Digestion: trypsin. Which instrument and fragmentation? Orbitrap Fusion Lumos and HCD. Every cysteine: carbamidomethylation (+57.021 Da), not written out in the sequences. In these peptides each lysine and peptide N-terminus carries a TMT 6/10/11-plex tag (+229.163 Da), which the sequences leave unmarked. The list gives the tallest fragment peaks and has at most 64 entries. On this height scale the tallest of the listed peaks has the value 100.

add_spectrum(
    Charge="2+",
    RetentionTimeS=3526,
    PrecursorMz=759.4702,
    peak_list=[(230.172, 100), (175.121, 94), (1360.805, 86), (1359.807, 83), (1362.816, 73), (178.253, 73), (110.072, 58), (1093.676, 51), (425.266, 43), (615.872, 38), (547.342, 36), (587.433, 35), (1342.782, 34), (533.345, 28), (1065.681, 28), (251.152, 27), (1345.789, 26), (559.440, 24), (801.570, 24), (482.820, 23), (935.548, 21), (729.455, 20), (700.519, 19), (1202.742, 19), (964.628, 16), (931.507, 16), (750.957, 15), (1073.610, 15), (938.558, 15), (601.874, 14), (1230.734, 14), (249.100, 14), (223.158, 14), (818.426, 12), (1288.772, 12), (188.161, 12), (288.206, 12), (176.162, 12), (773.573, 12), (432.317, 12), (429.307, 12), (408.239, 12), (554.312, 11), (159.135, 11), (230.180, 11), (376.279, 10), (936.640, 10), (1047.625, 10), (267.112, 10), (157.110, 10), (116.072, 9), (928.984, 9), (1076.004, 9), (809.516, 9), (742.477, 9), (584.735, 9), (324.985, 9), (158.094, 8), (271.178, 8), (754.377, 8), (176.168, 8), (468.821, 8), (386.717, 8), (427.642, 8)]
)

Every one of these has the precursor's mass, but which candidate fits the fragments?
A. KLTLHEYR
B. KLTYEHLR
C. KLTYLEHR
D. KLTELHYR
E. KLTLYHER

Option B, KLTYEHLR.

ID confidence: 99%
Interpreted peaks:
m/z 175.12: y1 +R
m/z 288.21: y2 +L
m/z 425.27: y3 +H
m/z 554.31: y4 +E
m/z 818.43: y6 +TY
m/z 931.51: y7 +L
m/z 587.43: b1 +K
m/z 700.52: b2 +L
m/z 801.57: b3 +T
m/z 964.63: b4 +Y
m/z 482.82: b4++
m/z 1093.68: b5 +E
m/z 547.34: b5++
m/z 1230.73: b6 +H
m/z 615.87: b6++
m/z 157.11: y1-H2O
m/z 158.09: y1-NH3
m/z 271.18: y2-NH3
m/z 408.24: y3-NH3
m/z 559.44: a1
m/z 773.57: a3
m/z 936.64: a4
m/z 1065.68: a5
m/z 1202.74: a6
m/z 750.96: parent-NH3++
m/z 110.07: immonium H
m/z 230.17: whole tag